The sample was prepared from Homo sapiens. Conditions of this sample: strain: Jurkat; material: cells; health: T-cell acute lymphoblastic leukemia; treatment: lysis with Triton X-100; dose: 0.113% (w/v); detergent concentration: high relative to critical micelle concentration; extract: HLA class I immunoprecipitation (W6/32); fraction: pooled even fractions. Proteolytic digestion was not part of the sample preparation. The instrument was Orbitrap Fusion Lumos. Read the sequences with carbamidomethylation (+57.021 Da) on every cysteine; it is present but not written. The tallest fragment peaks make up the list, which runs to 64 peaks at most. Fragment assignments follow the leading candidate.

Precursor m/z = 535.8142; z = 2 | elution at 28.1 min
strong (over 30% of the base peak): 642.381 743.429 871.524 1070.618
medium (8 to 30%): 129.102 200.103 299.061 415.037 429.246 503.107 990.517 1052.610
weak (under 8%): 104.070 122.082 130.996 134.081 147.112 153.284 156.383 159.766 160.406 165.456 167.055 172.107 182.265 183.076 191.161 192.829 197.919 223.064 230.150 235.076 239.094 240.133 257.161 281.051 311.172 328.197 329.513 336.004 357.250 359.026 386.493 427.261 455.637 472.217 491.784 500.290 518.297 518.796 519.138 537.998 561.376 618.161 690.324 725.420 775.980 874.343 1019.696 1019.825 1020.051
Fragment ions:
m/z 147.112: y1
m/z 357.250: y3
m/z 642.381: y6
m/z 743.429: y7
m/z 871.524: y8
m/z 500.290: y9(2+)
m/z 200.103: b2
m/z 328.197: b3
m/z 429.246: b4
m/z 129.102: y1-18
m/z 725.420: y7-18
m/z 491.784: y9-17(2+)
m/z 183.076: b2-17
m/z 311.172: b3-17
m/z 172.107: a2
m/z 1070.618: precursor
m/z 230.150: internal KT
m/z 257.161: internal QK
Candidate peptides:
- AQKTPTSPLK - very strong, 99%
PTMs: none
Chemical formula: C47H83N13O15
Precursor mass error: +0.6 ppm
Matched intensity: 65%
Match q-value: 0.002
Species: Homo sapiens
Precursor neutral mass: 1069.614 Da
Order taken from the database: P5-S7, P8-L9